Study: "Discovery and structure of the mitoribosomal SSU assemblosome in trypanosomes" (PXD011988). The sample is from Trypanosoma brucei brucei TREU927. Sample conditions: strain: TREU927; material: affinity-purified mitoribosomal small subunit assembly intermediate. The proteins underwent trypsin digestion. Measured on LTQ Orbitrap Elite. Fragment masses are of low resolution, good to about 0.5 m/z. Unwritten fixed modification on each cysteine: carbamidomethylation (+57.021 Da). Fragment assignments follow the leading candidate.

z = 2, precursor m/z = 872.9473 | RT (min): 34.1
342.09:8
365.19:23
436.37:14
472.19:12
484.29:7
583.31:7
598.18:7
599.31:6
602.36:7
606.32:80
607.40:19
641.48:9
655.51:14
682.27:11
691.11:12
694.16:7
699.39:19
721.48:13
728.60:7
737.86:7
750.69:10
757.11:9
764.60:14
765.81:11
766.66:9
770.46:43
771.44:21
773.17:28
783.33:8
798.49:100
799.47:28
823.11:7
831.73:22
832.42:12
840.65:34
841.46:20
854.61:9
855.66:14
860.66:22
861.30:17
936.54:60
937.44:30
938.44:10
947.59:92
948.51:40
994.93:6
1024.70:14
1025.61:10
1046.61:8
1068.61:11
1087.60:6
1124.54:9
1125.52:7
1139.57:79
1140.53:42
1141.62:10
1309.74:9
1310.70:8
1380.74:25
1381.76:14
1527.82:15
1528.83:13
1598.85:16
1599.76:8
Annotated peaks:
b7: 798.49
y9: 947.59
y6: 606.32
b10: 1139.57
a7: 770.46
b10 iso1: 1140.53
y9 iso1: 948.51
b7 iso1: 799.47
y14^2: 773.17
b13: 1380.74
y3: 365.19
b6: 699.39
y6 iso1: 607.40
b15: 1598.85
b14: 1527.82
b12^2: 655.51
b9: 1024.70
b13 iso1: 1381.76
y4: 436.37
y7: 721.48
b14 iso1: 1528.83
b13^2: 691.11
b4: 472.19
y8-18: 832.42
b9 iso1: 1025.61
b12: 1309.74
y10: 1046.61
b12 iso1: 1310.70
b15 iso1: 1599.76
Rank 1: AERDINVPEDGLAFAK
Match confidence: 99%
Matched intensity: 64%
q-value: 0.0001
From protein: AB hydrolase-1 domain-containing protein (Tb07.15M23.630, Q57Y49)
Residues: 198-213
Order not shown by the fragments: A1-E2, R3-D4, I5-N6, P8-E9, G11-L12